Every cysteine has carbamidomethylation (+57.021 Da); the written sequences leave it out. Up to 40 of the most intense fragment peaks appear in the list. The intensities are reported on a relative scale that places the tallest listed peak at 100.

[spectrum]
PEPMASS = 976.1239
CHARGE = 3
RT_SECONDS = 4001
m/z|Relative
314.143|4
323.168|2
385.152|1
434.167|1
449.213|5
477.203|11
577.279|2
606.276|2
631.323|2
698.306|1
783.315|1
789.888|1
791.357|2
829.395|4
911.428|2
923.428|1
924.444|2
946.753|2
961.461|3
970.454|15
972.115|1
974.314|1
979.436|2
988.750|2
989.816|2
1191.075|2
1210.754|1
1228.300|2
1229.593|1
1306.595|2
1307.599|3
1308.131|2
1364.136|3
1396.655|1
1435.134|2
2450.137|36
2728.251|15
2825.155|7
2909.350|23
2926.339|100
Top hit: AQNYPNMYVSTGLHDSQVQYWEPAK
Confidence in the match: 90%
Lower-ranked matches: none found
Bond coverage: 6 of 24; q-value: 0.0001; Protein: Proline-specific endopeptidase (SAMN05444388_105301, A0A1M5PAN3); Protein's organism: Flavobacterium johnsoniae; Observed mass: 2925.350 Da
Identified fragments:
  2926.339 p
  2450.137 y21
  970.454 p-NH3+++
  477.203 b4
  449.213 a4
  314.143 b3
  829.395 y14++
  1364.136 y23++
  1306.595 b22++
  923.428 y16++

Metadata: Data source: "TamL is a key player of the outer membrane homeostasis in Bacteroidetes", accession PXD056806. The sample analysed here came from Flavobacterium johnsoniae. Experimental condition: medium: CYE medium. Proteins were subjected to digestion with trypsin. Instrument = timsTOF Pro.